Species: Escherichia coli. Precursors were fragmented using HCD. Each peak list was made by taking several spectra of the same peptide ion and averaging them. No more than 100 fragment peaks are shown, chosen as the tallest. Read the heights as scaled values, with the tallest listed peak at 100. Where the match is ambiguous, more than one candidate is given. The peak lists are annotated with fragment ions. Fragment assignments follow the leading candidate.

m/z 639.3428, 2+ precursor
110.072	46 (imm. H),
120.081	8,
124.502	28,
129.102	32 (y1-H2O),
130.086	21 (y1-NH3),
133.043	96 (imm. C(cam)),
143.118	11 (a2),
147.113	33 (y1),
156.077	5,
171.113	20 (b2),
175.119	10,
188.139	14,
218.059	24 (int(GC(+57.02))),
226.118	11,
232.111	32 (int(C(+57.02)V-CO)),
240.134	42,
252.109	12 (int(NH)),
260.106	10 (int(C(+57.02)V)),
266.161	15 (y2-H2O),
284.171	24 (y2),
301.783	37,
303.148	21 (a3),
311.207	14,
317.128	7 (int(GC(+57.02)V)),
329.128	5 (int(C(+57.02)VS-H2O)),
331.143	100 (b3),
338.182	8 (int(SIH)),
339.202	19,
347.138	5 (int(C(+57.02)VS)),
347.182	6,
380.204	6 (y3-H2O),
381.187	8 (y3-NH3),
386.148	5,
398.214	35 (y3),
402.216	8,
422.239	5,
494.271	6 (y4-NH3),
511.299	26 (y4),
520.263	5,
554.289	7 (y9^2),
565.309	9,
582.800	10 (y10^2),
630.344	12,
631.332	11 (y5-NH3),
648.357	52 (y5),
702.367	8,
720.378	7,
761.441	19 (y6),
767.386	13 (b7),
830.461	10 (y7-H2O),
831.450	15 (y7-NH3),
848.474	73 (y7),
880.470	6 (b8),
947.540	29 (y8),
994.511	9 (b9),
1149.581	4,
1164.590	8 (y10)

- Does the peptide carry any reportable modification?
  Yes. Reportable: carbamidomethylation on C3.

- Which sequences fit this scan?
  LGC(+57.02)VSIHLNHK
Est. probability: 99%

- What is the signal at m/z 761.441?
  For m/z 761.441, the assignment is y6: the last 6 residues (IHLNHK), charge 1+.